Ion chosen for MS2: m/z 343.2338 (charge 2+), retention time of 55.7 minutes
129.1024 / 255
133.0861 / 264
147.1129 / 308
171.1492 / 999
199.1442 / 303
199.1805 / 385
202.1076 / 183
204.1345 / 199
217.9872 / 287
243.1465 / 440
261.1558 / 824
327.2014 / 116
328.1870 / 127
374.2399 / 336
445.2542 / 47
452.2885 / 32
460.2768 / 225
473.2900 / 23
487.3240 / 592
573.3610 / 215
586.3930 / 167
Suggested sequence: VVLIGGK
Confidence in the match: confident, 99%
Mods: none
Theoretical neutral mass: 684.4534 Da
Error: -0.5 ppm
Bonds covered: 6 of 6
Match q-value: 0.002
Observed mass: 684.453 Da
Residues whose order the peaks leave open: none
Annotated peaks: y1-H2O 129.1024, y1 147.1129, a2 171.1492, b2 199.1442, y2 204.1345, y3-H2O 243.1465, y3 261.1558, y4 374.2399, y5 487.3240, y6 586.3930

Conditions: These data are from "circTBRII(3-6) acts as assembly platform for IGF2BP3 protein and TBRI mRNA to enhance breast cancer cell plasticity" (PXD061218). Species: Homo sapiens. Recorded for this sample: strain: MDA-MB-231; material: cell lysate; extract: RNA pull-down with biotinylated antisense probe, on-bead tryptic digest. Cleaved with trypsin. Precursors were fragmented using HCD; instrument: Orbitrap Exploris 480.